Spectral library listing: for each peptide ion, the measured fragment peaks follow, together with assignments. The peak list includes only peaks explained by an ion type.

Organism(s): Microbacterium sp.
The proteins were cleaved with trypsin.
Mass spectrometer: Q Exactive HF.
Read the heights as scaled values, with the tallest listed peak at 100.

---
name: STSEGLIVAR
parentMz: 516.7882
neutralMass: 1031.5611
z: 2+
masses: [74.061, 86.097, 102.055, 112.087, 158.092, 161.092, 171.076, 171.112, 175.119, 189.087, 199.071, 217.082, 229.129, 246.156, 256.092, 258.108, 274.103, 284.197, 328.200, 345.224, 458.308, 571.394, 628.413, 739.443, 757.456, 826.473, 844.488]
heights: [2, 8, 3, 2, 2, 64, 37, 2, 22, 69, 7, 18, 6, 14, 8, 24, 16, 2, 2, 33, 53, 26, 100, 5, 36, 5, 99]
annotation: ["imm(T)", "imm(L/I)", "imm(E)", "imm(R-NH3)", "y1-NH3", "a2", "b2-H2O", "int GL", "y1", "b2", "int SE-H2O", "int SE", "y2-NH3", "y2", "int SEG-H2O", "b3-H2O", "int SEG", "int GLI", "y3-NH3", "y3", "y4", "y5", "y6", "y7-H2O", "y7", "y8-H2O", "y8"]
Assignment confidence: firm